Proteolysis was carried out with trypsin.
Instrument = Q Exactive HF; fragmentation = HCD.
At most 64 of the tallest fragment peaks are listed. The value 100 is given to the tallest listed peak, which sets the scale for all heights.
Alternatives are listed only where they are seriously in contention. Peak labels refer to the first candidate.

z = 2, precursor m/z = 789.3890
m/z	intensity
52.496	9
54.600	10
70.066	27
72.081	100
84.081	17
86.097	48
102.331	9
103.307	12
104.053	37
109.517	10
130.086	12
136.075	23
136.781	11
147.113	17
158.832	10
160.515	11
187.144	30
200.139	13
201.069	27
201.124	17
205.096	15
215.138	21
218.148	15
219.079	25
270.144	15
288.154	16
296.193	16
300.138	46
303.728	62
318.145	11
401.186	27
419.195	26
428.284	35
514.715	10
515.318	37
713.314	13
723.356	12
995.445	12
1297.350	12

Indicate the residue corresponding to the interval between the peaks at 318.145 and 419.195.
With a residue mass of 101.048, threonine (T) matches the gap of 101.050.

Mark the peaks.
147.11 = y1 +K; 218.15 = y2 +A; 428.28 = y4 +PI; 515.32 = y5 +S; 219.08 = b2 +MS; 318.15 = b3 +V; 419.20 = b4 +T; 130.09 = y1-NH3; 200.14 = y2-H2O; 201.12 = y2-NH3; 201.07 = b2-H2O; 300.14 = b3-H2O; 401.19 = b4-H2O; 187.14 = int. TL-CO; 215.14 = int. TL; 270.14 = int. SVT-H2O; 288.15 = int. SVT; 70.07 = P immonium; 72.08 = V immonium; 84.08 = K-NH3 immonium; 86.10 = L/I immonium; 104.05 = M immonium

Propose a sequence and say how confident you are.
1. MSVTLETDADSPIAK	99%

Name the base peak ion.
m/z 72.081 is labelled V immonium, which refers to the immonium ion of valine.

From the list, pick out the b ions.
b2, b3 and b4.

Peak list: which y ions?
y1, y2, y4 and y5.

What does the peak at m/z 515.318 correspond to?
m/z 515.318, ion y5, the last 5 residues (SPIAK), charge 1+.